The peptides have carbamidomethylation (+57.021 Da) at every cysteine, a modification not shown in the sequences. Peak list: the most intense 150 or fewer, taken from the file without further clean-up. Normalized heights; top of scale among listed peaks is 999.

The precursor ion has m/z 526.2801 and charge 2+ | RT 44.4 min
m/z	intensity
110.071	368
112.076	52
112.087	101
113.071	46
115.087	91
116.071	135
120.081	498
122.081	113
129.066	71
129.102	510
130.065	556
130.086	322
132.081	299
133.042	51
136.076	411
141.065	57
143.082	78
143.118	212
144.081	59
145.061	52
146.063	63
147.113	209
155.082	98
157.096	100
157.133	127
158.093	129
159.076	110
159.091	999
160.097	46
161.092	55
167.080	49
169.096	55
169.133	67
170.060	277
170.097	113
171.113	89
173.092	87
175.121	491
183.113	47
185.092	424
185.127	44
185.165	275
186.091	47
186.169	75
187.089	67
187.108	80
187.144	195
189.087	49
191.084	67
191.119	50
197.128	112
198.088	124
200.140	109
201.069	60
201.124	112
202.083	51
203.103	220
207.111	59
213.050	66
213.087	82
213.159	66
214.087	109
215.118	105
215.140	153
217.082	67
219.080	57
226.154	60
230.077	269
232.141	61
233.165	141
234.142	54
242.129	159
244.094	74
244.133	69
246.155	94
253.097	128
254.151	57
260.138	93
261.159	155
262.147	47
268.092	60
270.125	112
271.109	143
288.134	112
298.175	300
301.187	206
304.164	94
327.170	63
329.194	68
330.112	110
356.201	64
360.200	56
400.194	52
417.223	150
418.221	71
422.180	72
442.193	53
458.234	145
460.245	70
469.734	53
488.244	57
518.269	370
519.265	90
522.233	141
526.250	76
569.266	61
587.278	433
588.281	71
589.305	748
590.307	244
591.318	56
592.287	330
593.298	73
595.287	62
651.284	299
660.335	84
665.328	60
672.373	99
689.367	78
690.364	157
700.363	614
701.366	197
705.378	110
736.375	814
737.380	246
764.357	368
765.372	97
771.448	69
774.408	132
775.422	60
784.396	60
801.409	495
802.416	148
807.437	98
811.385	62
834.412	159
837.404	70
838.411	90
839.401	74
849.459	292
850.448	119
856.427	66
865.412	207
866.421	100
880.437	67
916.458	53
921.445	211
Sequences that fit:
1) TTLFATGGAGR [0.99]
Theoretical neutral mass: 1050.5458 Da | Mass error: -0.2 ppm | Share of listed intensity explained: 23% | Cleavages seen: 8 of 10 | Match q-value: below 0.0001 | From protein: Succinate dehydrogenase flavoprotein subunit (sdhA, Q1LKG5) | Measured neutral mass: 1050.546 Da
Labelled peaks: {"736.375": "y8", "589.305": "y7", "120.081": "imm(F)", "175.121": "y1", "185.092": "b2-H2O", "518.269": "y6", "298.175": "b3-H2O", "849.459": "y9", "737.380": "y8 isotope", "590.307": "y7 isotope", "203.103": "b2", "417.223": "y5", "158.093": "y1-NH3", "112.087": "imm(R-NH3)", "232.141": "y2", "360.200": "y4", "400.194": "y5-NH3"}
Looks chimeric with: MSELGLCSR, 2+, precursor 526.75. Ions: b2 219.080, y3 422.180, y5 592.287, y7 834.412, y8 921.445

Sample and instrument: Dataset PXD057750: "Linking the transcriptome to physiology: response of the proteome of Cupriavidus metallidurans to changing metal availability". The biological material was derived from Cupriavidus metallidurans CH34. The sample: medium: Tris-buffered mineral salt medium with sodium gluconate. The protein sample was treated with trypsin for digestion. Measured on Orbitrap Exploris 480 (HCD).